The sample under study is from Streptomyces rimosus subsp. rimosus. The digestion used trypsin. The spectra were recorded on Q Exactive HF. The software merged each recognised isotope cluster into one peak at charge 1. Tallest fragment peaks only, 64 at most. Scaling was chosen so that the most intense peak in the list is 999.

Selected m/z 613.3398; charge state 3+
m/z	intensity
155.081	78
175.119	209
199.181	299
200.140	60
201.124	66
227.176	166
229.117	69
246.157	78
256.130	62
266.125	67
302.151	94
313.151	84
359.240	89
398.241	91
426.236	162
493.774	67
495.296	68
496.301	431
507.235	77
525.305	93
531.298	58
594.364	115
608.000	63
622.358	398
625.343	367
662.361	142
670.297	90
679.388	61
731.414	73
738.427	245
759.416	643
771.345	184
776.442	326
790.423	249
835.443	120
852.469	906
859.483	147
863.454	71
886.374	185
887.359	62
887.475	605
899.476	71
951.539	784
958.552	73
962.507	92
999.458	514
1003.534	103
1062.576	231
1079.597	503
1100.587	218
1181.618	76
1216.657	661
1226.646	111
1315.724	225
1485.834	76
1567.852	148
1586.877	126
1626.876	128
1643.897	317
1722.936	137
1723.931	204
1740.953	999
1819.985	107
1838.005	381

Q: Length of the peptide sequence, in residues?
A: 17 residues long.

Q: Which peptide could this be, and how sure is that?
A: PPGTGIVHQVNIEHLAR
Confidence in the match: 0.99

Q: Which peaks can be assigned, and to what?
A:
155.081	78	int(PG)
175.119	209	y1
199.181	299	?
200.140	60	?
201.124	66	?
227.176	166	?
229.117	69	?
246.157	78	y2
256.130	62	int(PGT)
266.125	67	int(HQ)
302.151	94	?
313.151	84	int(PGTG)
359.240	89	y3
398.241	91	?
426.236	162	int(PGTGI)
493.774	67	b10 2+
495.296	68	?
496.301	431	y4
507.235	77	?
525.305	93	int(PGTGIV)
531.298	58	y9-H2O 2+
594.364	115	a7
608.000	63	?
622.358	398	b7
625.343	367	y5
662.361	142	?
670.297	90	?
679.388	61	?
731.414	73	?
738.427	245	y6
759.416	643	b8
771.345	184	?
776.442	326	?
790.423	249	?
835.443	120	y7-NH3
852.469	906	y7
859.483	147	a9
863.454	71	?
886.374	185	?
887.359	62	?
887.475	605	b9
899.476	71	?
951.539	784	y8
958.552	73	?
962.507	92	?
999.458	514	?
1003.534	103	?
1062.576	231	y9-NH3
1079.597	503	y9
1100.587	218	b11
1181.618	76	?
1216.657	661	y10
1226.646	111	?
1315.724	225	y11
1485.834	76	y13
1567.852	148	?
1586.877	126	y14
1626.876	128	y15-NH3
1643.897	317	y15
1722.936	137	y16-H2O
1723.931	204	y16-NH3
1740.953	999	y16
1819.985	107	?
1838.005	381	precursor

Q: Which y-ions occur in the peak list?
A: y1, y2, y3, y4, y5, y6, y7, y8, y9, y10, y11, y13, y14, y15 and y16.

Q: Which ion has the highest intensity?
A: m/z 1740.953 is y16: the last 16 residues (PGTGIVHQVNIEHLAR), charge 1+.